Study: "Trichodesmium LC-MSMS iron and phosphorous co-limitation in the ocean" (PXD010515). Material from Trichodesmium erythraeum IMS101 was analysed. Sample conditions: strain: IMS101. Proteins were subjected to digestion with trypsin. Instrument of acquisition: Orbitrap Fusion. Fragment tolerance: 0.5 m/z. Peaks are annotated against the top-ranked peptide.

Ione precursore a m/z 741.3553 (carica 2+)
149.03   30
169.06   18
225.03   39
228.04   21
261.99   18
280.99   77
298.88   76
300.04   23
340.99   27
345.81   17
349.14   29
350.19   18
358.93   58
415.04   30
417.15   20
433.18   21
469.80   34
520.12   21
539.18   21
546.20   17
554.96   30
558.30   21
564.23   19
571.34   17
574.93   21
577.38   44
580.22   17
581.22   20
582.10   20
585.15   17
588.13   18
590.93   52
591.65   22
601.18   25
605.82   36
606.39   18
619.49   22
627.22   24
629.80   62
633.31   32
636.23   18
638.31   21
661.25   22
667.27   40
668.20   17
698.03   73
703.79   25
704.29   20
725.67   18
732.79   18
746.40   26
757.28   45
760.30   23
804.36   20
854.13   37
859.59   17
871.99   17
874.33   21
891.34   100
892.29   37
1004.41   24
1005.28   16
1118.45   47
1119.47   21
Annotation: 417.15 y3, 580.22 y4, 667.27 y5, 804.36 y6, 891.34 y7, 1004.41 y8, 1118.45 y9, 633.31 y10 2+, 661.25 b6-NH3, 874.33 y7-NH3 or a8, 668.20 y5 13C, 892.29 y7 13C, 1005.28 y8 13C, 1119.47 y9 13C
Candidates, best first: {"(ac)-SSFNISHSYIER": 0.99}
Molecular formula: C65H96N18O22
Theoretical neutral mass: 1480.6947 Da
Share of listed intensity explained: 23%
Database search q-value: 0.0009
Stretches of unproven order: S1-S2, I10-R12